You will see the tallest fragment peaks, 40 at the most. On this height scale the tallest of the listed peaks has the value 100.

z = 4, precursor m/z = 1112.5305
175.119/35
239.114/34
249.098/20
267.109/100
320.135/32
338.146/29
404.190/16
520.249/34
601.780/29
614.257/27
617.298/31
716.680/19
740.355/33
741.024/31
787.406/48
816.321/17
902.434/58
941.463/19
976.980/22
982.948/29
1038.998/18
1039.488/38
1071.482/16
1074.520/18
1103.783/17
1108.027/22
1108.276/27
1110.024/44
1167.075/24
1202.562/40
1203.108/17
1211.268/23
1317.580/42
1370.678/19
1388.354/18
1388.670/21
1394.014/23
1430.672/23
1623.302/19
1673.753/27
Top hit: HEAFESDLAAHQDRVEQIAAIAQELNELDYHDAVNVNDR via the M+1 peak
Confidence in the match: high
Modified residues: none
Intensity explained: 79%
Cleavages seen: 19 of 38
Source protein: Alpha-actinin-2 (ACTN2, P35609)
Protein positions: 444-482
Species: Homo sapiens
Residues the ladder does not order: H1-E2, F4-E5, S6-D7, L8-A10, H11-V15, E16-I18, I21-L25, N26-E27, A33-V34, N35-V36, N37-D38
Assignments:
175.119/35 <y1>
239.114/34 <a2>
249.098/20 <b2-18>
267.109/100 <b2>
320.135/32 <b3-18>
338.146/29 <b3>
404.190/16 <y3>
520.249/34 <y9^2+>
601.780/29 <y10^2+>
614.257/27 <b5>
617.298/31 <y5>
716.680/19 <b19^3+>
740.355/33 <b20^3+>
741.024/31 <unknown>
787.406/48 <y7>
816.321/17 <b7>
902.434/58 <y8>
941.463/19 <unknown>
976.980/22 <unknown>
982.948/29 <unknown>
1038.998/18 <b18^2+>
1039.488/38 <y9>
1071.482/16 <b10>
1074.520/18 <b19^2+>
1103.783/17 <unknown>
1108.027/22 <precursor-17^4+>
1108.276/27 <precursor-17^4+ iso1>
1110.024/44 <b20^2+>
1167.075/24 <unknown>
1202.562/40 <y10>
1203.108/17 <unknown>
1211.268/23 <unknown>
1317.580/42 <y11>
1370.678/19 <y24^2+>
1388.354/18 <unknown>
1388.670/21 <unknown>
1394.014/23 <y37^3+>
1430.672/23 <y12>
1623.302/19 <unknown>
1673.753/27 <y14>

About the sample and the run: The sample is from Homo sapiens. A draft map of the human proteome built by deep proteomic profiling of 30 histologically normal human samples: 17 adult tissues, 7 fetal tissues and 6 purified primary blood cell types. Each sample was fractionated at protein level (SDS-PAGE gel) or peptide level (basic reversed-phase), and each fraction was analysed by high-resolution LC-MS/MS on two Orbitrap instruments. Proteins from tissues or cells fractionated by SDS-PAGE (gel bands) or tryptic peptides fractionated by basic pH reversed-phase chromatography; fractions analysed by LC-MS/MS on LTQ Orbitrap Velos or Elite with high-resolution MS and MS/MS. Recorded for this sample: clinical group: histologically normal; time: fetal; material: heart; extract: basic reversed-phase peptide fractionation; method: basic reversed-phase fractionation, LTQ Orbitrap Elite; fraction: 01. Protease for the digest: trypsin. The peptide ions were fragmented by HCD.